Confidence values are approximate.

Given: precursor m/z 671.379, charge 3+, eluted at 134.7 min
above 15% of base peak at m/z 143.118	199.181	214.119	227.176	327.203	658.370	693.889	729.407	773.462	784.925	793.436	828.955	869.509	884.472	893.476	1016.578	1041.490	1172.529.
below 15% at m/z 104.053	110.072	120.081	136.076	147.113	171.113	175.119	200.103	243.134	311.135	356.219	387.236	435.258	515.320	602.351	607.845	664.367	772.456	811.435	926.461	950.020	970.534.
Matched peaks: 175.119: y1 +R | 773.462: y6 | 387.236: y6^2+ | 607.845: y11^2+ | 658.370: y12^2+ +T | 693.889: y13^2+ +A | 729.407: y14^2+ +A | 793.436: y15^2+ +Q | 828.955: y16^2+ +A | 893.476: y17^2+ +E | 950.020: y18^2+ +L | 227.176: b2 +LL | 356.219: b3 +E | 970.534: y8-NH3 | 784.925: y15-NH3^2+ | 884.472: y17-H2O^2+ | 199.181: a2 | 143.118: internal-GI-CO | 171.113: internal-GI | 200.103: internal-AQ | 243.134: internal-LE | 327.203: internal-GGIV
ID: LLEAQAATGGIVDLLSRER
Conf.: 99%
Mods: none
Molecular formula: C86H150N26O29
Intensity explained: 66%
Cleavages seen: 10 of 18
From protein: Envoplakin (EVPL, Q92817)
Position in protein: 1858-1876
Measured neutral mass: 2011.115 Da
Residues the ladder does not order: G9-D13, L14-E18

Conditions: Organism of origin: Homo sapiens. Recorded for this sample: material: stimulated saliva; extract: LysC and trypsin digest; method: nano-LC C18 reversed phase, Q Exactive HF, top12 DDA HCD. Peptides were generated by digestion with trypsin. MS2 fragmentation method: HCD.